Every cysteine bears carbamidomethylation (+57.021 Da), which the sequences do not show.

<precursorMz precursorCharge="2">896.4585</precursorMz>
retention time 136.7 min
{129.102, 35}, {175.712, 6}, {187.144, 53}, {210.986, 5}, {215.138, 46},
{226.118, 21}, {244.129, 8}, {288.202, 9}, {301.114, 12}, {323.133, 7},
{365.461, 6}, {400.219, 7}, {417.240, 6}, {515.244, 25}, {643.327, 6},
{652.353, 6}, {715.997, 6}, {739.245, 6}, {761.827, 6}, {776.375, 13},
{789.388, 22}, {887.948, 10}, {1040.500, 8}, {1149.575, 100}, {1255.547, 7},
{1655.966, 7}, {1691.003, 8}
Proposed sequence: TLANDKPYITEEELR (prob. 0.99)
Theoretical neutral mass: 1790.9050 Da
Explained intensity: 69%
Backbone bonds with an ion: 7 of 14
Protein match: Alpha-actinin (TRIADDRAFT_37811, B3S0V2)
Protein positions: 823-837
Precursor neutral mass: 1790.902 Da
Ions assigned: [(187.144, "a2"), (215.138, "b2"), (244.129, "int DK"), (288.202, "y2"), (301.114, "int AND"), (400.219, "b4"), (417.240, "y3"), (515.244, "b5"), (776.375, "y6"), (789.388, "y13^2"), (887.948, "p-17^2"), (1149.575, "y9")]

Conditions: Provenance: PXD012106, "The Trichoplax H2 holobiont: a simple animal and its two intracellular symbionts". Species: Trichoplax sp. H2. Recorded for this sample: material: whole animals. The peptides result from digestion with trypsin. Fragmentation by HCD; spectra measured on Q Exactive.